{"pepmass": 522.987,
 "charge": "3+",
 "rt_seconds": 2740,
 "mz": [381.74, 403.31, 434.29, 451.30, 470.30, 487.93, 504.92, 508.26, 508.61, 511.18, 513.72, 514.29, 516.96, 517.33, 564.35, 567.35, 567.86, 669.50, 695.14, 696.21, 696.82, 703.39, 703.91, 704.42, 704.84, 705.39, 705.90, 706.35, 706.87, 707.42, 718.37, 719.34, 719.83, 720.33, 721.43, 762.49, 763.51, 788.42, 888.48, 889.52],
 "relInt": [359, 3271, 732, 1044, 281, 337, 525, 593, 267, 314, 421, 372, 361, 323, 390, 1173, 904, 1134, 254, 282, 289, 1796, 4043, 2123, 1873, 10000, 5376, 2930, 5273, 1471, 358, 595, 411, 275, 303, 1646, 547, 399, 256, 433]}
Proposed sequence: (+304.21)-EGSARPTLK(+304.21)
Confidence in the match: fairly high
Modifications: a TMTpro tag on the N-terminus and a TMTpro tag on K9
Explained intensity: 16%
Bond coverage: 4 of 8
Observed mass: 1565.939 Da
Order taken from the database: G2-R5, P6-T7
Marked peaks:
403.31: b5++
762.49: y4
567.35: y8++
451.30: y1
763.51: y4 M+1
564.35: y2
381.74: y4++

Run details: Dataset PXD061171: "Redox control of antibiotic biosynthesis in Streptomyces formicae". This sample is of Streptomyces formicae origin. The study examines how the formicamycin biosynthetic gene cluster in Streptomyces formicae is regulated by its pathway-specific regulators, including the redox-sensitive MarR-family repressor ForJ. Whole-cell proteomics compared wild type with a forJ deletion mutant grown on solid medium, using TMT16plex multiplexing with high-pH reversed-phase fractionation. The sample: material: whole-cell biomass; medium: SFM agar; time: 5 days growth. The proteins were cleaved with trypsin. Run on Orbitrap Eclipse, fragmented with CID. Fragment masses are of low resolution, good to about 0.5 m/z.